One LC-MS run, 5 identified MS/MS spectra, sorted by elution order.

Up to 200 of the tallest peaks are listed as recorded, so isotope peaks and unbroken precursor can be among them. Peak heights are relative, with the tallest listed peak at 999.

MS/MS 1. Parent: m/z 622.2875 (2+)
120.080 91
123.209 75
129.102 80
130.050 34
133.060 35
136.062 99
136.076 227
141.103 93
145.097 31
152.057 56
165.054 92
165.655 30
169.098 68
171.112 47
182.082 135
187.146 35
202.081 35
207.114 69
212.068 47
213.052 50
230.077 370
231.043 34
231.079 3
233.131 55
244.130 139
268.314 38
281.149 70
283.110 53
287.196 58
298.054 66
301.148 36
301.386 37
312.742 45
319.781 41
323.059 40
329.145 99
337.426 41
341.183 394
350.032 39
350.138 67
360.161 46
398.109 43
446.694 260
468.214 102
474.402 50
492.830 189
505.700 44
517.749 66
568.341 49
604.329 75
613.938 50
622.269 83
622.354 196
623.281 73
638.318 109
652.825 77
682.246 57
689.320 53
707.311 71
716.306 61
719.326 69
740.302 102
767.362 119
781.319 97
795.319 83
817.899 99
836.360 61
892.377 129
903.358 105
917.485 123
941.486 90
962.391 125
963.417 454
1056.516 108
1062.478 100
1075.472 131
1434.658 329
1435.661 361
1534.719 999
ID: APLEDDHGGAVY
Match probability: 90%
Other contenders: none close
Formula: C54H78N14O20
Fragment matches:
  963.417 b_10
  446.694 b_9(2+)
  136.076 Y immonium
  182.082 y_1
  1075.472 y_10
  892.377 b_9
  962.391 y_9
  1062.478 b_11
  141.103 a_2
  281.149 y_2
  169.098 b_2

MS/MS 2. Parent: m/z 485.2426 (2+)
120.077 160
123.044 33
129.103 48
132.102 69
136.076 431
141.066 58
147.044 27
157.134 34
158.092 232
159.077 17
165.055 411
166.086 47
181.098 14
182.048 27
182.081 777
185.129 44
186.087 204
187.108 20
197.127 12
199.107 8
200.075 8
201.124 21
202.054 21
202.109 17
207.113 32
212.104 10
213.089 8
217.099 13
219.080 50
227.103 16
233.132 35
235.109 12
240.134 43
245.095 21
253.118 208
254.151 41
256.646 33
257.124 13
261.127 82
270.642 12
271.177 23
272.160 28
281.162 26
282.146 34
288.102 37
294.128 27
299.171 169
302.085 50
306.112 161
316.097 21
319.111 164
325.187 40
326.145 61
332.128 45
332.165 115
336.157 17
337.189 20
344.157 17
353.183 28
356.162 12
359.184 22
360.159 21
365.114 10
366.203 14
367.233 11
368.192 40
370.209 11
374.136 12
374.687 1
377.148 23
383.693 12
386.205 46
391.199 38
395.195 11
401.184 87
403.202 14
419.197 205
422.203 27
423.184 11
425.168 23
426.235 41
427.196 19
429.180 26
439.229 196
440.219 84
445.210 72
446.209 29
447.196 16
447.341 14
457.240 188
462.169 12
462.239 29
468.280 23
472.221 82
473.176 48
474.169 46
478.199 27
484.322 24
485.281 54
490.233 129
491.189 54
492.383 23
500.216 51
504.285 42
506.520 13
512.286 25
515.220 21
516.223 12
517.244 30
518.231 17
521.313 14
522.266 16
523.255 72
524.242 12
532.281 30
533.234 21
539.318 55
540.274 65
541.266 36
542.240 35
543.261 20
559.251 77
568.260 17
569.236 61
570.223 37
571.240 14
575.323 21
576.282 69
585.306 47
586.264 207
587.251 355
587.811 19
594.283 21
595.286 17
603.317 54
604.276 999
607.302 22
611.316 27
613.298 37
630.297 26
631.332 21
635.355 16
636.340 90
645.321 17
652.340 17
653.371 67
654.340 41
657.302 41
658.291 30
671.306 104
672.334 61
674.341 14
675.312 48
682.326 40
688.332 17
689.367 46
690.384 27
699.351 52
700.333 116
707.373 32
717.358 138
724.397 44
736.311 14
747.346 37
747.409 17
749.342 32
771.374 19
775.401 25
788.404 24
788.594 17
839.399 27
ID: NALSAM[Oxidation]LAY
Match probability: 99%
Other contenders: none close
Formula: C42H68N10O14S
Fragment matches:
  604.276 b_6
  182.081 y_1
  136.076 Y immonium
  587.251 b_6-NH3
  158.092 a_2
  253.118 y_2
  586.264 b_6-H2O
  419.197 internal LSAM[Oxidation]
  186.087 b_2
  439.229 b_5-H2O
  457.240 b_5
  299.171 b_3
  306.112 internal SAM[Oxidation]
  717.358 b_7
  700.333 b_7-NH3
  332.165 internal AM[Oxidation]L
  671.306 y_6
  261.127 internal M[Oxidation]L
  576.282 a_6
  540.274 b_6-CH4SO
  141.066 internal SA-H2O
  699.351 b_7-H2O
  219.080 internal AM[Oxidation]
  689.367 a_7
  386.205 b_4
  185.129 internal AL
  724.397 b_8-CH4SO
  254.151 internal ALS-H2O
  368.192 b_4-H2O
  288.102 internal SAM[Oxidation]-H2O
  233.132 internal M[Oxidation]L-CO
  282.146 b_3-NH3
  157.134 internal AL-CO
  272.160 internal ALS
  281.162 b_3-H2O
  788.404 b_8
  271.177 a_3
  201.124 internal LS
  771.374 b_8-NH3
  159.077 internal SA
  403.202 internal AM[Oxidation]LA
  366.203 y_3
  235.109 y_2-H2O

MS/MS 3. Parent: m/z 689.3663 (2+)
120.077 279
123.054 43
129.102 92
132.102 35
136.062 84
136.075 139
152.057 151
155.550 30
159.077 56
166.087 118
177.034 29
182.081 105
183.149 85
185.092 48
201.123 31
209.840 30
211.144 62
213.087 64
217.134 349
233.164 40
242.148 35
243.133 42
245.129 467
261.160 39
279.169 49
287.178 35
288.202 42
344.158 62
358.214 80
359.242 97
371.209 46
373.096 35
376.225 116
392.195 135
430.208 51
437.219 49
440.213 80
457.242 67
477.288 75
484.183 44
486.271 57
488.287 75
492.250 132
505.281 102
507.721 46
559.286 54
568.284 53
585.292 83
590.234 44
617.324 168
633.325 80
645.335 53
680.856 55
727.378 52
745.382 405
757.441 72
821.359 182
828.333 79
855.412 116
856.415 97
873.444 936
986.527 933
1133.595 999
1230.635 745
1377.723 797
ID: FPFLQQEEARL
Match probability: 99%
Other contenders: none close
Formula: C64H96N16O18
Fragment matches:
  1133.595 y_9
  873.444 y_7
  986.527 y_8
  1377.723 p
  1230.635 y_10
  245.129 b_2
  745.382 y_6
  217.134 a_2
  617.324 y_5
  392.195 b_3
  505.281 b_4
  359.242 y_3
  358.214 internal PFL
  488.287 y_4
  477.288 a_4
  486.271 internal PFLQ
  680.856 p-NH3(2+)
  727.378 y_6-H2O
  437.219 y_7(2+)
  288.202 y_2
  233.164 internal FL-CO
  261.160 internal FL
  132.102 y_1
  242.148 internal LQ

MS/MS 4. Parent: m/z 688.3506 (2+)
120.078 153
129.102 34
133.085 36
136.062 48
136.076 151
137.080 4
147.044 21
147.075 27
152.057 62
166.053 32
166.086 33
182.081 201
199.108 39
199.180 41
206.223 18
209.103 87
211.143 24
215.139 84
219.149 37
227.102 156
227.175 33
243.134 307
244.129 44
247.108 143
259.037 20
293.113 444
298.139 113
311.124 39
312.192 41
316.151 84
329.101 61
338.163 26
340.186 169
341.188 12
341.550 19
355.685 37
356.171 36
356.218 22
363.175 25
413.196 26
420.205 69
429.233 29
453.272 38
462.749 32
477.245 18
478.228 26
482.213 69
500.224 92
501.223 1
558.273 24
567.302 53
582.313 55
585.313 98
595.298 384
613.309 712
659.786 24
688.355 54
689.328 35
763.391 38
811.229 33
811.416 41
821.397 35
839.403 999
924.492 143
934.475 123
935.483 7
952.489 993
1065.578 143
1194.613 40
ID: HAFGSIPEIIEY
Match probability: 99%
Other contenders: none close
Formula: C65H94N14O19
Fragment matches:
  839.403 b_8
  952.489 b_9
  613.309 b_6
  293.113 y_2-H2O
  595.298 b_6-H2O
  243.134 internal EI
  182.081 y_1
  340.186 internal IPE
  227.102 internal PE
  120.078 F immonium
  136.076 Y immonium
  924.492 a_9
  1065.578 b_10
  934.475 b_9-H2O
  585.313 a_6
  500.224 b_5
  209.103 b_2
  215.139 internal EI-CO
  482.213 b_5-H2O
  420.205 b_8(2+)
  582.313 internal PEIIE
  199.180 internal II-CO
  1194.613 b_11
  311.124 y_2
  199.108 internal PE-CO
  763.391 y_6
  453.272 internal IPEI
  355.685 b_7(2+)
  356.171 b_3
  821.397 b_8-H2O
  227.175 internal II
  413.196 b_4
  338.163 b_3-H2O
  211.143 internal IP
  356.218 internal EII
  341.188 internal IPE iso1
  935.483 b_9-H2O iso1
  137.080 Y immonium iso1
  501.223 b_5 iso1

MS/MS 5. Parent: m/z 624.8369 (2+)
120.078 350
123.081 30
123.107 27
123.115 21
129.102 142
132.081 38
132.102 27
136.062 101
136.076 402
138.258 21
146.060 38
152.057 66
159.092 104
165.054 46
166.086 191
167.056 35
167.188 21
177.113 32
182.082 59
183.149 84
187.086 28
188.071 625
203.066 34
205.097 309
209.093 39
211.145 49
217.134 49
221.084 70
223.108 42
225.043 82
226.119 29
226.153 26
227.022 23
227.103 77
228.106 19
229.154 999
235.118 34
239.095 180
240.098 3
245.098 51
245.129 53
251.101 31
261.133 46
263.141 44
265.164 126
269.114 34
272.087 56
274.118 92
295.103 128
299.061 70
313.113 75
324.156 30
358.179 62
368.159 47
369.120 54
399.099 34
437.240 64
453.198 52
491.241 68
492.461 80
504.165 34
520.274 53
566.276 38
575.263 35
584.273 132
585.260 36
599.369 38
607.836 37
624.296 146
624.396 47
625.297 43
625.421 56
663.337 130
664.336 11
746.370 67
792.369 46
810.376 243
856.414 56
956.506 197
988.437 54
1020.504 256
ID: M[Oxidation]PLPEPEPLPL
Match probability: 99%
Other contenders: none close
Formula: C58H93N11O17S
Fragment matches:
  229.154 y_2
  1020.504 b_9
  810.376 b_7
  956.506 b_9-CH4SO
  584.273 b_5
  663.337 internal PLPEPE
  746.370 b_7-CH4SO
  437.240 internal PLPE
  358.179 b_3
  520.274 b_5-CH4SO
  453.198 internal PEPE
  245.098 b_2
  211.145 y_2-H2O
  792.369 b_7-H2O
  324.156 internal PEP
  132.102 y_1
  664.336 internal PLPEPE iso1

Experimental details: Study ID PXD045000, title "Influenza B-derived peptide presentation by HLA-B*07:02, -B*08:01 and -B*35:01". Material from Homo sapiens was analysed. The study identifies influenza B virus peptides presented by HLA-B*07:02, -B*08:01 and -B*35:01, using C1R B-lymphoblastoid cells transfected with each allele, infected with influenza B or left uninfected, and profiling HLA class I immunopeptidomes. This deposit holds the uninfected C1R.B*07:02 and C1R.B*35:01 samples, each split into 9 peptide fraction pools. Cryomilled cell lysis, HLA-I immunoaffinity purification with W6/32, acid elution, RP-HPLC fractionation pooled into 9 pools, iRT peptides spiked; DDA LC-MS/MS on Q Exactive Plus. No protease step here; the peptides were measured undigested.